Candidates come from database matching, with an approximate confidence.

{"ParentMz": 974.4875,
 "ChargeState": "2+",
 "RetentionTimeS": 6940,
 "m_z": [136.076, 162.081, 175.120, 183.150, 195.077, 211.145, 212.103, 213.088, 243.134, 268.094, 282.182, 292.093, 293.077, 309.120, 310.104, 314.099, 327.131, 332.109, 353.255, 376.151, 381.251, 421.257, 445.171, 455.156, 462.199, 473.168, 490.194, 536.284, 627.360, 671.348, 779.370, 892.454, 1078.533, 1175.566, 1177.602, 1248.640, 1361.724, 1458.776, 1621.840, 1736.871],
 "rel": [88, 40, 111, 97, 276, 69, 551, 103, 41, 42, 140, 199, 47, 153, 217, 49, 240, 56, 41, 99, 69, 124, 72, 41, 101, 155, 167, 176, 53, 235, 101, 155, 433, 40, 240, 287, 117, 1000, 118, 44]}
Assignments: 175.12 is y1; 421.26 is y3; 536.28 is y4; 779.37 is y6; 892.45 is y7; 1078.53 is y8; 1177.60 is y9; 1248.64 is y10; 1361.72 is y11; 1458.78 is y12; 1621.84 is y13; 1736.87 is y14; 212.10 is b2; 327.13 is b3; 490.19 is b4; 195.08 is b2-NH3; 309.12 is b3-H2O; 310.10 is b3-NH3; 473.17 is b4-NH3; 462.20 is a4; 183.15 is internal PI-CO; 211.15 is internal PI; 213.09 is internal PD; 282.18 is internal PIA; 376.15 is internal PDY; 381.25 is internal PIAV; 136.08 is imm Y
Plausible peptides:
1. NPDYPIAVWIQDDVFR, 99%
Molecular formula: C91H130N22O26 | Error: +4.0 ppm | Backbone bonds with an ion: 12 of 15 | Measured neutral mass: 1946.960 Da | Residues the ladder does not order: N1-P2, Q11-D12, V14-F15

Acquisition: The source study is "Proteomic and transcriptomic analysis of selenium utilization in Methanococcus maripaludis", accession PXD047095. Sampled organism(s): Methanococcus maripaludis. Peptides were produced with trypsin as the protease. How were the spectra acquired? On Q Exactive, using HCD.